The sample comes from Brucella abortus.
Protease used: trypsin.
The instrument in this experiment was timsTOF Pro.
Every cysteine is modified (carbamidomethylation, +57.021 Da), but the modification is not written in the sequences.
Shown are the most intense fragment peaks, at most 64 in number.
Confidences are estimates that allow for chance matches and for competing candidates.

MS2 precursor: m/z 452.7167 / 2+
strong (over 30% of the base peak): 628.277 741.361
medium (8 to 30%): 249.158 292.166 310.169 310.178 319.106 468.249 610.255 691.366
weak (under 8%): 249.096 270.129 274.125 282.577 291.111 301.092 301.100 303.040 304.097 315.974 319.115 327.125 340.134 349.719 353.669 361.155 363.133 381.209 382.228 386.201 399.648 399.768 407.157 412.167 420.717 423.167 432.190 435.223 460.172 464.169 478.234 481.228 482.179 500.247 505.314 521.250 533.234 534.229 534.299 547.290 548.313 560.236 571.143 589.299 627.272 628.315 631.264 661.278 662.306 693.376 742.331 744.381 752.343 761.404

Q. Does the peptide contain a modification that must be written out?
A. No modification to report.

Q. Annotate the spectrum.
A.
- 310.178: y2 +YK
- 381.209: y3 +A
- 468.249: y4 +S
- 628.277: y5 +C
- 741.361: y6 +I
- 292.166: y2-H2O
- 249.158: a2
- 301.100: int. CSA-H2O
- 319.106: int. CSA
- 361.155: int. ICS
- 432.190: int. ICSA

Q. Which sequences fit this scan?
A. YICSAYK (prob. 99%)

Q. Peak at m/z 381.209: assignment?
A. m/z 381.209 = y3; the last 3 residues (AYK), charge 1+.